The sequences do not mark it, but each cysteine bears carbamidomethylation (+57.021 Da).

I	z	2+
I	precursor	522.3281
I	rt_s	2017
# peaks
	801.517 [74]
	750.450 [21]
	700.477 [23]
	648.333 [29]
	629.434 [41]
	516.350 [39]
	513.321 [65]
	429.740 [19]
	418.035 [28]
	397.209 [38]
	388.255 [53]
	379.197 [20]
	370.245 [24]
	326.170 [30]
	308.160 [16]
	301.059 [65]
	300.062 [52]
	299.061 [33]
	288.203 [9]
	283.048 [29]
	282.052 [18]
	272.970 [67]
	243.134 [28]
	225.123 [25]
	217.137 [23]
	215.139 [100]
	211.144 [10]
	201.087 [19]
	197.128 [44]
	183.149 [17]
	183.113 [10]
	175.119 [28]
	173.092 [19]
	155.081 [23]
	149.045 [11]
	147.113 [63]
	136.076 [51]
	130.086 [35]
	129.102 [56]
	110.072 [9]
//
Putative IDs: {"ELTALKGALK": "99%"}
Formula: C47H86N12O14
Theoretical neutral mass: 1042.6386 Da
Mass error: +2.9 ppm
Cleavages seen: 6 of 9
Residues the ladder does not order: E1-L2, G7-L9
Marked peaks: 129.102 y1-H2O; 130.086 y1-NH3; 147.113 y1; 155.081 TA-H2O internal; 173.092 TA internal; 215.139 a2; 225.123 b2-H2O; 243.134 b2; 326.170 b3-H2O; 370.245 y4-H2O; 388.255 y4; 397.209 b4-H2O; 513.321 prec-H2O^2; 516.350 y5; 629.434 y6; 700.477 y7; 801.517 y8

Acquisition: organism=Homo sapiens. Digest: trypsin. The data were collected using HCD fragmentation.